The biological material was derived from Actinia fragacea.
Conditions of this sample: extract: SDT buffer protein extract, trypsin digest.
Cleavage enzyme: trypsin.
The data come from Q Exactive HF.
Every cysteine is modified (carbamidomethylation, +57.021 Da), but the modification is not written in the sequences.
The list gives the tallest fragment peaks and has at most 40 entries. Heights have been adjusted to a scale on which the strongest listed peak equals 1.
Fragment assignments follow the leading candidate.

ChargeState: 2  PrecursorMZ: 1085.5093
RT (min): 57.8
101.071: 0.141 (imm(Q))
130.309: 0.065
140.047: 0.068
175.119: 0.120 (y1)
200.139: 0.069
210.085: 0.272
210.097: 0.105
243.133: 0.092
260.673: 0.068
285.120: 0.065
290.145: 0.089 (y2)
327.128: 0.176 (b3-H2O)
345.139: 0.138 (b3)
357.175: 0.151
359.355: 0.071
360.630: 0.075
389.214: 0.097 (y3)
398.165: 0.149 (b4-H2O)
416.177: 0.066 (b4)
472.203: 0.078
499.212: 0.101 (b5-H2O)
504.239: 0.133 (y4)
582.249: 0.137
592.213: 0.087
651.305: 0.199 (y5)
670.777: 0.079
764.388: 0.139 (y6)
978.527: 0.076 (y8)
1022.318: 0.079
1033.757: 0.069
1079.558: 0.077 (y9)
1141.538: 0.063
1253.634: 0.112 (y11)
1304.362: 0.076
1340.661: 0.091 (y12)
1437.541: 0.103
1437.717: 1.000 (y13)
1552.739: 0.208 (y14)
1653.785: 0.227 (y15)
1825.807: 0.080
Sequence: ESQATTDPSSSTTLIFDVDR (0.99)
Molecular formula: C90H144N24O38
Calculated mass: 2169.0073 Da
Precursor mass error: -1.5 ppm
Explained intensity: 63%
Cleavages seen: 15 of 19
Protein: Major antigen-like (LOC116302483, A0A6P8IMP2)
Location: 2836-2855
Residues whose order the peaks leave open: E1-Q3, T13-L14